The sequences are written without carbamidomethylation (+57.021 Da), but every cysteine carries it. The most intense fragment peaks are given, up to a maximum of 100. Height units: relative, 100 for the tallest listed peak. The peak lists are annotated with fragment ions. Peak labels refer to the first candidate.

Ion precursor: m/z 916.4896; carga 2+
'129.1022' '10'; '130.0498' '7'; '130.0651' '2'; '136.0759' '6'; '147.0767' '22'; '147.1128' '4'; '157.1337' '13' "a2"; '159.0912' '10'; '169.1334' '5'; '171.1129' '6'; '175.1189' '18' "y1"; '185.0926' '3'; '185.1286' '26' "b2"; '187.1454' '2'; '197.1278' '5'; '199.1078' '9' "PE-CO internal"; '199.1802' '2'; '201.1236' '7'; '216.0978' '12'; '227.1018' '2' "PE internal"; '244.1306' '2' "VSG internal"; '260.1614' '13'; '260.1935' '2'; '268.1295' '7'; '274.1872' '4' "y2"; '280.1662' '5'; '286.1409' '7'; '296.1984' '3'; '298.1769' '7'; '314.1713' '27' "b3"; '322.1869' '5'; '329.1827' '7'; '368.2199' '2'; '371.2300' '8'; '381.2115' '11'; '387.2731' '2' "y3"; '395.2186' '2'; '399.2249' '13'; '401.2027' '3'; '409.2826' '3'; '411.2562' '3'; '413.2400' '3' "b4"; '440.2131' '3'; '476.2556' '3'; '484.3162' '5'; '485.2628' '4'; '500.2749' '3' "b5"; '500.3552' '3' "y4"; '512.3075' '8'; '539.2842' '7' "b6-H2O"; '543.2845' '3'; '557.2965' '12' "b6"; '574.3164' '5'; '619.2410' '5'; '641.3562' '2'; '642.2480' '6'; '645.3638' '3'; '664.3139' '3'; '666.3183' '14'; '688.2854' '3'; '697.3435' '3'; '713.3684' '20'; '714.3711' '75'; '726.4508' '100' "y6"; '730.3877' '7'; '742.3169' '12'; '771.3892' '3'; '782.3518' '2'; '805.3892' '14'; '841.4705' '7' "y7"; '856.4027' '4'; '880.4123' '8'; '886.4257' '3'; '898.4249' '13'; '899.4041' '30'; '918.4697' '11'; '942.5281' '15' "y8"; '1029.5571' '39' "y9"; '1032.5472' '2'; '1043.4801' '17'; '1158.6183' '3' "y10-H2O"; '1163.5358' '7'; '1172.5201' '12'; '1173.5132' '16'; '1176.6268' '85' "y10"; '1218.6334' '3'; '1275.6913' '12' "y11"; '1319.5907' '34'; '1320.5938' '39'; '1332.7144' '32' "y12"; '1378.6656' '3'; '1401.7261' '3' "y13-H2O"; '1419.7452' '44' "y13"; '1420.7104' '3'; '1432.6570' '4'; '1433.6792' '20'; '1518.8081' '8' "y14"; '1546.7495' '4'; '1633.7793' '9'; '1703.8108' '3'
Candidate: ALEVSGVFSTDPELLVR
Confidence in the match: 90%
Alternatives: none found
PTMs: none | Chemical formula: C82H134N20O27 | Theoretical neutral mass: 1830.9727 Da | Error: -4.4 ppm | Intensity explained: 42% | Backbone bonds with an ion: 14 of 16 | Species: Sordaria macrospora | Measured neutral mass: 1830.965 Da

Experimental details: Sample: Sordaria macrospora. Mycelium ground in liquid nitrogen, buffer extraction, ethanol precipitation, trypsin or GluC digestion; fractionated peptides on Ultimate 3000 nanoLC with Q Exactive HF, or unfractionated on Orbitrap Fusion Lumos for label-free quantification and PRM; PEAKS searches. Sample conditions: strain: R19027 (wild type); genotype: wild type; genome: PRJNA391581; material: mycelium; time: 7 days; medium: BMM liquid medium; method: trypsin digestion, pH 8. Proteolysis: trypsin.